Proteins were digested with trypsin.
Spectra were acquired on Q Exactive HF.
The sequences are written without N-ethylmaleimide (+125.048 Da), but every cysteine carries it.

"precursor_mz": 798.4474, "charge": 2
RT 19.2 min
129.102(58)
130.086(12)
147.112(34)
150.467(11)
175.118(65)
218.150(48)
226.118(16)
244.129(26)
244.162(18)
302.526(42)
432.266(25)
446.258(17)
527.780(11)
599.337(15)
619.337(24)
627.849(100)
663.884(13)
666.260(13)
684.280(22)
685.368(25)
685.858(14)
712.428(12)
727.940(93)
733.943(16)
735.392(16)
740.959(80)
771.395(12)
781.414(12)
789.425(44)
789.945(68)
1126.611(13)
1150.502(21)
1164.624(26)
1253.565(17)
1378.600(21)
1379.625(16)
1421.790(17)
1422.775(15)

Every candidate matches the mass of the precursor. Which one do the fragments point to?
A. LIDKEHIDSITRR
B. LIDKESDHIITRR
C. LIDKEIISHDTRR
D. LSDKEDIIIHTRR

Answer: C, LIDKEIISHDTRR. b and y ions that find a matching peak: 8 for A, 8 for B, 10 for C and 4 for D.

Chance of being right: 99%
Labelled peaks: {"y1": 175.118, "y3": 432.266, "b5": 599.337, "y10-NH3++": 619.337, "y10++": 627.849, "y11++": 685.368, "b6": 712.428, "y6": 771.395, "precursor-NH3++": 789.945, "y9": 1126.611, "b10": 1164.624, "b12": 1421.790}